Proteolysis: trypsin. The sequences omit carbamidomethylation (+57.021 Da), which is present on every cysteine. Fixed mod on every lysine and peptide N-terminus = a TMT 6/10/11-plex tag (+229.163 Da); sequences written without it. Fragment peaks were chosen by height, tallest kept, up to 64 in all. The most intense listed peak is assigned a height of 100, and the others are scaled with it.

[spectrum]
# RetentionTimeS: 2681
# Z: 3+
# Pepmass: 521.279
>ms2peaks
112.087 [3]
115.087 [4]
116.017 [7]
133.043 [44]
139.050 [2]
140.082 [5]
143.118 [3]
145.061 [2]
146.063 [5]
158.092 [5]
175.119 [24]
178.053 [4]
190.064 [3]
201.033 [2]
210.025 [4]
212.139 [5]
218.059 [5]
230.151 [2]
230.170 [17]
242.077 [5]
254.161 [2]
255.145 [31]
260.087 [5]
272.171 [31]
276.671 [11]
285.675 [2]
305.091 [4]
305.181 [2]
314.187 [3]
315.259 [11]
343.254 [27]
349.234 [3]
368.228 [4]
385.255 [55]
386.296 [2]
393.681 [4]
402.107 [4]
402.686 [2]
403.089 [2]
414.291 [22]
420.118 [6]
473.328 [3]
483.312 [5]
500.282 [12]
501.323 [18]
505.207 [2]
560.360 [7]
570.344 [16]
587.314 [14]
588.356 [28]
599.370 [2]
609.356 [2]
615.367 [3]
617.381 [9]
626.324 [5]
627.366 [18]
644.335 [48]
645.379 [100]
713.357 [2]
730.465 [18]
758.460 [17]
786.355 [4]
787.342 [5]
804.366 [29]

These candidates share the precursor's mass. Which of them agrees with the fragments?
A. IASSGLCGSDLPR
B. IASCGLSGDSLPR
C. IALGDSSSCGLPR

Candidate A: IASSGLCGSDLPR.

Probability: 99%
Peak identities:
112.087  imm R-17
133.043  imm C(cam)
145.061  internal-SG
158.092  y1-17
175.119  y1
190.064  internal-CG-28
218.059  internal-CG
230.170  tag ion
242.077  internal-GSD-18
254.161  y2-18
255.145  y2-17
260.087  internal-GSD
272.171  y2
305.091  internal-CGS
315.259  a1
343.254  b1
368.228  y3-17
385.255  y3
386.296  a2
393.681  y7-18^2
402.686  y7^2
414.291  b2
420.118  internal-CGSD
473.328  a3
483.312  b3-18
500.282  y4
501.323  b3
560.360  a4
570.344  b4-18
587.314  y5
588.356  b4
617.381  a5
626.324  y6-18
627.366  b5-18
644.335  y6
645.379  b5
730.465  a6
758.460  b6
786.355  y7-18
787.342  y7-17
804.366  y7